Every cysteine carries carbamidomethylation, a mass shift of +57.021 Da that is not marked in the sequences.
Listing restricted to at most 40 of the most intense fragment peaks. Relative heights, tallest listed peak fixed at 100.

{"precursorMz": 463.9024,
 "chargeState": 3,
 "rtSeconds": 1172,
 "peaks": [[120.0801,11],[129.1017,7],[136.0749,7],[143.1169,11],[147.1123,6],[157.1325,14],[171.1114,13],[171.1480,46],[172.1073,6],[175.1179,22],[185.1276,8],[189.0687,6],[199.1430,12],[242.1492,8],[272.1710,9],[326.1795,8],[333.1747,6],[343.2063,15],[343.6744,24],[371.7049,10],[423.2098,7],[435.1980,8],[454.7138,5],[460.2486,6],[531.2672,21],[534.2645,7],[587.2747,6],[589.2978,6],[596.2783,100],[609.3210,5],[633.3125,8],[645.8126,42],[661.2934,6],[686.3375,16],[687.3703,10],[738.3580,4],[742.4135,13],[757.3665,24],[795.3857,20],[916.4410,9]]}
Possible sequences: {"VVYRDPEGMPAR": "almost certain, 99%"}
Modifications: none
Monoisotopic mass: 1388.6871 Da
Error: -1.2 ppm
Bond coverage: 7 of 11
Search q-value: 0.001
Neutral mass: 1388.685 Da
Order not shown by the fragments: Y3-D5, P6-E7, P10-A11
Fragment annotation:
175.1179: y1
343.2063: y3
172.1073: y3^2+
531.2672: y5
757.3665: y7
596.2783: y10^2+
645.8126: y11^2+
199.1430: b2
916.4410: b8
326.1795: y3-NH3
587.2747: y10-H2O^2+
171.1480: a2
189.0687: int GM
435.1980: int YRD
534.2645: int VYRD
136.0749: imm Y

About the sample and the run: Digestion protease: trypsin. Instrument: Orbitrap Exploris 480; fragmentation: HCD.